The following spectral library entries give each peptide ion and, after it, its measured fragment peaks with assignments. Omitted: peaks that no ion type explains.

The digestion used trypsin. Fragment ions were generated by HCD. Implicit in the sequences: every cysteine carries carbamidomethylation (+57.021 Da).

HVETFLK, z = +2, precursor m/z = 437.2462
	72.082, 28 immonium V
	84.045, 12 immonium E-H2O
	84.082, 47 immonium K-NH3
	86.097, 100 immonium L/I
	102.056, 23 immonium E
	110.072, 47 immonium H
	120.081, 20 immonium F
	129.103, 42 y1-H2O
	130.087, 36 y1-NH3
	147.113, 46 y1
	209.140, 19 a2
	237.136, 13 b2
	260.197, 6 y2
	449.214, 5 b4-H2O
	467.223, 7 b4
	596.282, 5 b5-H2O
	614.292, 6 b5
	637.354, 5 y5
	736.422, 4 y6
Conf.: near certain

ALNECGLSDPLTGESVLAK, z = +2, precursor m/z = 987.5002
	147.113, 13 y1
	157.134, 16 a2
	185.129, 19 b2
	218.151, 12 y2
	226.083, 13 internal NE-H2O
	244.093, 31 internal NE
	299.171, 20 b3
	331.234, 20 y3
	357.177, 11 internal LNE
	404.124, 23 internal NEC
	428.215, 24 b4
	430.304, 10 y4
	498.256, 13 internal PLTGE
	517.336, 17 y5
	585.289, 9 internal PLTGES
	703.399, 24 y7
	741.329, 13 b7-NH3
	804.448, 22 y8
	1014.584, 100 y10
	1129.603, 25 y11
	1216.637, 52 y12
	1329.717, 12 y13
	1386.763, 36 y14
Conf.: near certain